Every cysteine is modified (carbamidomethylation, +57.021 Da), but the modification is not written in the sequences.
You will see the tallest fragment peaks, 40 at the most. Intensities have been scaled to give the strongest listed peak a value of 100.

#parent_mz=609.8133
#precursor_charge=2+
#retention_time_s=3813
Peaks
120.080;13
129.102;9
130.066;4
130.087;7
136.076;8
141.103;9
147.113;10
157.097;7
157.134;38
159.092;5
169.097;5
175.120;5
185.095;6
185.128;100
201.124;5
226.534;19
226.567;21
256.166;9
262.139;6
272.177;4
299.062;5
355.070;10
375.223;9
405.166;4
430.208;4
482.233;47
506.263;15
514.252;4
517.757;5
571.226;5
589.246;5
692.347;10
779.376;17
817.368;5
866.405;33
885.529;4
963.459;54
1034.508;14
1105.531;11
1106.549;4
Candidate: LAAPSAWM(+15.99)LDK, probability 0.90; alternatively LAAPSAW(+15.99)MLDK, probability 0.05
Mods: oxidation on M8 | Molecular formula: C55H87N13O16S | Precursor error: +0.5 ppm | Intensity explained: 71% | Bond coverage: 8 of 10 | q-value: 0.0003 | From protein: 40S ribosomal protein S4 (DAEQUDRAFT_751742, A0A165NTI6) | Neutral mass: 1217.612 Da | Order taken from the database: A6-M8
Ions assigned, taking the likeliest candidate:
m/z 147.113: y1
m/z 262.139: y2
m/z 375.223: y3
m/z 779.376: y6
m/z 866.405: y7
m/z 963.459: y8
m/z 482.233: y8 2+
m/z 1034.508: y9
m/z 517.757: y9 2+
m/z 1105.531: y10
m/z 185.128: b2
m/z 256.166: b3
m/z 129.102: y1-H2O
m/z 130.087: y1-NH3
m/z 157.134: a2
m/z 141.103: internal-AP-CO
m/z 169.097: internal-AP
m/z 589.246: internal-PSAWM(+15.99)
m/z 159.092: imm. W

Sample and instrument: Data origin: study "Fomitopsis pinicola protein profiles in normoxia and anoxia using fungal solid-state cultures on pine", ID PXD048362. Organism(s): Fomitopsis pinicola. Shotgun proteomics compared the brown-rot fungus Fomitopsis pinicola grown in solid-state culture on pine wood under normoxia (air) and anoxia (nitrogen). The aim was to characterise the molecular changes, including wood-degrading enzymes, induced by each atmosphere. Digestion of the proteins employed trypsin. Instrument of acquisition: Orbitrap Exploris 480.